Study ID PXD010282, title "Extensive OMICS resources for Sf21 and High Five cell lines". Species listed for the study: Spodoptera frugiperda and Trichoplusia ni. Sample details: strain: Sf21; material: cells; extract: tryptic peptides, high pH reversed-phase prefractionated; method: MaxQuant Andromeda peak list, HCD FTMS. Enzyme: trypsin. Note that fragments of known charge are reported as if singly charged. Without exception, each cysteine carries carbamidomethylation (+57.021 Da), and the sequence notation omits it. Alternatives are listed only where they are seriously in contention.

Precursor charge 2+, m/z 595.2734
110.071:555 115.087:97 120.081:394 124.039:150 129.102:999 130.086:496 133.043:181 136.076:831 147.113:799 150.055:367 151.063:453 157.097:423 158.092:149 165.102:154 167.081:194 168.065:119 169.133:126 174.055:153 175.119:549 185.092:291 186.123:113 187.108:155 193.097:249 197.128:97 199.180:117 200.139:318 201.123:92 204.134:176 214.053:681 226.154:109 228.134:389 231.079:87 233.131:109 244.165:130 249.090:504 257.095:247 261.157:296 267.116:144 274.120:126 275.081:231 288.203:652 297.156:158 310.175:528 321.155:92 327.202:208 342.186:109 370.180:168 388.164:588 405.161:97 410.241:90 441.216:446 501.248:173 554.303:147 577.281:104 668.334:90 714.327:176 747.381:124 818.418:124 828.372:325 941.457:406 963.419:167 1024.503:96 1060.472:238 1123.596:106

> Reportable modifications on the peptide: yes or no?
Yes. What should be reported: oxidation on M2.

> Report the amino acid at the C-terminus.
Lysine, written K.

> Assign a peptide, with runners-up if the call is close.
TM(ox)LNCLMYK
Chance of being right: 0.99

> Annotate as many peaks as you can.
| m/z | ion |
|---|---|
| 129.102 | y1-H2O |
| 130.086 | y1-NH3 |
| 133.043 | C(cam) immonium |
| 136.076 | Y immonium |
| 147.113 | y1 |
| 185.092 | b2-CH4SO |
| 231.079 | b2-H2O |
| 249.090 | b2 |
| 310.175 | y2 |
| 388.164 | int. LNC |
| 405.161 | int. CLM |
| 441.216 | y3 |
| 501.248 | int. LNCL |
| 554.303 | y4 |
| 714.327 | y5 |
| 828.372 | y6 |
| 941.457 | y7 |

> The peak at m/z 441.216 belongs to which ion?
Peak m/z 441.216 -> y3: the last 3 residues (MYK), charge 1+.